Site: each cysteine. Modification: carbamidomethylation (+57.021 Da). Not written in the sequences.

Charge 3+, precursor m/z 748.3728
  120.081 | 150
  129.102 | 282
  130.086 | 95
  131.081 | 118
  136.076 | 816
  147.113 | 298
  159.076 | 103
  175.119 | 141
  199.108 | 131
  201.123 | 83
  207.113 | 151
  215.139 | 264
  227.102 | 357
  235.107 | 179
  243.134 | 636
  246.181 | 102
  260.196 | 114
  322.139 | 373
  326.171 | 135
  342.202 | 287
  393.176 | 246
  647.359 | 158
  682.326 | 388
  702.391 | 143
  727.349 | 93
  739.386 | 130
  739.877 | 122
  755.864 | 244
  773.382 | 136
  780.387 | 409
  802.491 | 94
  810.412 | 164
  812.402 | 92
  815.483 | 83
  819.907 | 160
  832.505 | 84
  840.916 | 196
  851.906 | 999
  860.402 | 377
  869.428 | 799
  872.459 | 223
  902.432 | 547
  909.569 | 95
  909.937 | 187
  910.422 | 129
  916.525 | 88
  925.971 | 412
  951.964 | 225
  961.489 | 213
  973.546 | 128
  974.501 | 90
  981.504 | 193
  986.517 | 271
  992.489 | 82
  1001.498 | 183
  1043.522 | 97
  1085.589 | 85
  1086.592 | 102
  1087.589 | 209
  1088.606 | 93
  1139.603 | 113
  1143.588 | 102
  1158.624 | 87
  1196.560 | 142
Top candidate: SAYALGGLGSGICQDKEEFLK
Posterior probability: 0.99
Modified residues: only the fixed ones; Elemental formula: C98H155N25O33S; Calculated monoisotopic mass: 2242.0940 Da; Error: +1.2 ppm; Matched intensity: 34%; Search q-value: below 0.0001; Measured neutral mass: 2242.097 Da
Matched peaks: 147.113 (y1 +K), 260.196 (y2 +L), 1196.560 (y9), 727.349 (y12^2 +SGI), 755.864 (y13^2 +G), 812.402 (y14^2 +L), 840.916 (y15^2 +G), 869.428 (y16^2 +G), 925.971 (y17^2 +L), 961.489 (y18^2 +A), 159.076 (b2 +SA), 322.139 (b3 +Y), 393.176 (b4 +A), 129.102 (y1-18), 130.086 (y1-17), 131.081 (a2), 120.081 (immonium F), 136.076 (immonium Y)
Likely interfering peptide: KAIELSTENVANGGGPFGAVIAK (3+), giving 916.525 (y10), 973.546 (y11), 986.517 (b9), 1085.589 (b10), 1087.589 (y12), 1158.624 (y13)

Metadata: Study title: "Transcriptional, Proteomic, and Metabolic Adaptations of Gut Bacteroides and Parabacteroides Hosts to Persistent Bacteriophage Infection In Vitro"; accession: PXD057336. Digestion was done with trypsin. Spectra were recorded on Orbitrap Exploris 480 using HCD fragmentation.